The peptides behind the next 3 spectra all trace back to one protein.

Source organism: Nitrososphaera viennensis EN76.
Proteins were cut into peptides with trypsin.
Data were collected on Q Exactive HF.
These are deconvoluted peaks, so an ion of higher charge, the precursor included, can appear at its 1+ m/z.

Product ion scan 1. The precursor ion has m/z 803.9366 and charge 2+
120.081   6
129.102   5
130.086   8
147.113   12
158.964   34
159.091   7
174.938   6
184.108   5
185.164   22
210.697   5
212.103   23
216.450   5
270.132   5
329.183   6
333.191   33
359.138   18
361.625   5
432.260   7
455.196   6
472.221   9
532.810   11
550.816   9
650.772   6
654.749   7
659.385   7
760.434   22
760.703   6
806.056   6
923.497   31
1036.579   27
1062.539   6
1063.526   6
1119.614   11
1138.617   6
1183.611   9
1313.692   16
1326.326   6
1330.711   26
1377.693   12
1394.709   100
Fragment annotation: 147.113: y1, 333.191: y2, 432.260: y3, 659.385: y5, 760.434: y6, 923.497: y7, 1036.579: y8, 1183.611: y9, 1394.709: y11, 129.102: y1-H2O, 130.086: y1-NH3, 1119.614: y9-CH4SO, 1330.711: y11-CH4SO, 1377.693: y11-NH3, 185.164: a2, 184.108: internal-PN-CO, 212.103: internal-PN, 329.183: internal-TNL, 359.138: internal-PNM[+15.9949], 472.221: internal-PNM[+15.9949]L, 159.091: imm. W
Best candidate: LVPNM[+15.9949]LYTNLVWK
Confidence: almost certain, 99%

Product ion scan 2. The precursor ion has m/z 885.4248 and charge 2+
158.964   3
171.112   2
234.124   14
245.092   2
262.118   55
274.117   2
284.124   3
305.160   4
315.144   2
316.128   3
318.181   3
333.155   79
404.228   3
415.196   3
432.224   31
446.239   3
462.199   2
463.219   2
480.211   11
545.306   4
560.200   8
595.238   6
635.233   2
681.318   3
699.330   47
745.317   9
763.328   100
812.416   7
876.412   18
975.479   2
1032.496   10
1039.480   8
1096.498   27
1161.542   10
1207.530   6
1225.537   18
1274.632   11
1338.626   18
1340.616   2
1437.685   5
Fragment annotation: 480.211: y4, 595.238: y5, 763.328: y7, 876.412: y8, 1039.480: y9, 1096.498: y10, 1225.537: y11, 1338.626: y12, 262.118: b2, 333.155: b3, 432.224: b4, 545.306: b5, 462.199: y4-H2O, 699.330: y7-CH4SO, 745.317: y7-H2O, 812.416: y8-CH4SO, 975.479: y9-CH4SO, 1032.496: y10-CH4SO, 1161.542: y11-CH4SO, 1207.530: y11-H2O, 1274.632: y12-CH4SO, 245.092: b2-NH3, 315.144: b3-H2O, 316.128: b3-NH3, 415.196: b4-NH3, 234.124: a2, 305.160: a3, 404.228: a4, 171.112: internal-AV, 284.124: internal-PAD, 318.181: internal-FAV, 463.219: internal-IEGY, 560.200: internal-PADM[+15.9949]E
Best candidate: NFAVIEGYIPADM[+15.9949]EGK
Confidence: almost certain, 99%

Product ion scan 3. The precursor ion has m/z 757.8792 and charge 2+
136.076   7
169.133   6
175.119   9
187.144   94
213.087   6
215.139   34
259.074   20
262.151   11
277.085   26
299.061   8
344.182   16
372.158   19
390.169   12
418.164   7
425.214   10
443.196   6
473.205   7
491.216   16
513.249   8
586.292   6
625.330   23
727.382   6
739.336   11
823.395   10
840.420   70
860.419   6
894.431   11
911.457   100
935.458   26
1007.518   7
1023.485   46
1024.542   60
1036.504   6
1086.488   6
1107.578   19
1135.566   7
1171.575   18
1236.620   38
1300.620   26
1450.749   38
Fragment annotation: 175.119: y1, 262.151: y2, 425.214: y3, 625.330: y5, 840.420: y7, 911.457: y8, 1024.542: y9, 1171.575: y10, 586.292: y10++, 1300.620: y11, 215.139: b2, 344.182: b3, 491.216: b4, 823.395: y7-NH3, 894.431: y8-NH3, 1007.518: y9-NH3, 1107.578: y10-CH4SO, 1236.620: y11-CH4SO, 473.205: b4-H2O, 187.144: a2, 259.074: internal-EM[+15.9949]-H2O, 277.085: internal-EM[+15.9949], 372.158: internal-IEM[+15.9949]-H2O, 390.169: internal-IEM[+15.9949], 136.076: imm. Y
Best candidate: TIEM[+15.9949]LANTISYSR
Confidence: almost certain, 99%

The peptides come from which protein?
A-type ATP synthase subunit I (atpI, A0A060HN12).

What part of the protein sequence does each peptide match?
NFAVIEGYIPADMEGK (293-308), TIEMLANTISYSR (607-619), LVPNMLYTNLVWK (689-701).

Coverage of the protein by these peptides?
They cover 42 of 711 residues (6%).